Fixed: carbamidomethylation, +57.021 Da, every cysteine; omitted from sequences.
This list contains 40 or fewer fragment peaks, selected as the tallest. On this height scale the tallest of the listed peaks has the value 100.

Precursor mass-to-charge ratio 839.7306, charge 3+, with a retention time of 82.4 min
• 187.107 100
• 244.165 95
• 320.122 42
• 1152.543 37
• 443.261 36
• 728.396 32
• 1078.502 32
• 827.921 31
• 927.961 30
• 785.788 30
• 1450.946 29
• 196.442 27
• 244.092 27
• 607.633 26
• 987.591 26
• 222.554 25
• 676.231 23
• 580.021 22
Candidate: DVFGDEAETGAVRETPDLGDGAAPK
P(correct): 90%
Competing matches: n/a
Formula: C106H165N29O42 | Theoretical neutral mass: 2516.1667 Da | Precursor error: +1.3 ppm | Explained intensity: 69% | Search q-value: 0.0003 | Species: Sparus aurata | Residues whose order the peaks leave open: D1-F3, G4-E6, A7-E8, T9-D17, L18-D20, G21-A23, P24-K25
Identified fragments: {"187.107": "a2", "244.092": "internal-DGA", "244.165": "y2", "320.122": "internal-FGD", "443.261": "y5", "728.396": "y8", "827.921": "y17^2+", "927.961": "y19^2+", "1078.502": "y22^2+", "1152.543": "y12-18"}

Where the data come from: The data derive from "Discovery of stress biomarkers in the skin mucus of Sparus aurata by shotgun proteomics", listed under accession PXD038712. The sample was taken from Sparus aurata. The sample: material: skin mucus; treatment: hypoxia. Digestion of the proteins employed trypsin. Mass spectrometer used: Q Exactive.